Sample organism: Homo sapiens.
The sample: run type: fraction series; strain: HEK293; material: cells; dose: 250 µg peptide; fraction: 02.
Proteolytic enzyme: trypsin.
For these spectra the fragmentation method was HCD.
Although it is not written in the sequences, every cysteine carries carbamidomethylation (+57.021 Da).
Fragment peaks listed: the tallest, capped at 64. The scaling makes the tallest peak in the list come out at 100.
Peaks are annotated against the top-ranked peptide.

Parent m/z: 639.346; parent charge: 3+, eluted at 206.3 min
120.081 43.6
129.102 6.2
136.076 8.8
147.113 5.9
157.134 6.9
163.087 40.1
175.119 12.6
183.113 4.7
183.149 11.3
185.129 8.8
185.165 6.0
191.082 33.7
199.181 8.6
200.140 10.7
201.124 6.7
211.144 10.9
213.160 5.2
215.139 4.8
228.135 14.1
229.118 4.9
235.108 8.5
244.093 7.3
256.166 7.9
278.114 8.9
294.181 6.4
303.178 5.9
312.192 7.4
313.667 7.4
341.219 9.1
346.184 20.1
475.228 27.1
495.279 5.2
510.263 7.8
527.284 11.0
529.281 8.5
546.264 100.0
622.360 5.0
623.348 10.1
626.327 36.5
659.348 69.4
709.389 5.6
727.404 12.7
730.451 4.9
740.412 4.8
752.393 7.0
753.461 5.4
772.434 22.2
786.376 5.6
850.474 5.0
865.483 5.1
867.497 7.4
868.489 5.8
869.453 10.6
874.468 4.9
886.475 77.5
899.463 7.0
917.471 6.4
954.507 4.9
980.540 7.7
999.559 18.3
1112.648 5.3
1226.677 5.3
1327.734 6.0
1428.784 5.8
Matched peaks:
| m/z | ion |
|---|---|
| 175.119 | y1 |
| 346.184 | y3 |
| 475.228 | y4 |
| 546.264 | y5 |
| 659.348 | y6 |
| 772.434 | y7 |
| 886.475 | y8 |
| 999.559 | y9 |
| 1112.648 | y10 |
| 1226.677 | y11 |
| 1327.734 | y12 |
| 1428.784 | y13 |
| 191.082 | b1 |
| 278.114 | b2 |
| 917.471 | b8 |
| 869.453 | y8-NH3 |
| 786.376 | b7-H2O |
| 899.463 | b8-H2O |
| 163.087 | a1 |
| 157.134 | internal-LA-CO |
| 183.149 | internal-PL-CO |
| 185.129 | internal-LA |
| 200.140 | internal-NL-CO |
| 211.144 | internal-PL |
| 215.139 | internal-LT |
| 228.135 | internal-NL |
| 244.093 | internal-EN |
| 294.181 | internal-PLT-H2O |
| 312.192 | internal-PLT |
| 341.219 | internal-NLI |
| 527.284 | internal-PLTTN |
| 120.081 | immonium F |
Assignment: [+43.0058]-FSPLTTNLINLLAENGR (prob. 0.99)
Cleavages seen: 14 of 16; Protein: ATP synthase peripheral stalk subunit OSCP, mitochondrial (ATP5PO, P48047); Position in protein: 101-117; Protein's organism: Homo sapiens; Observed mass: 1915.016 Da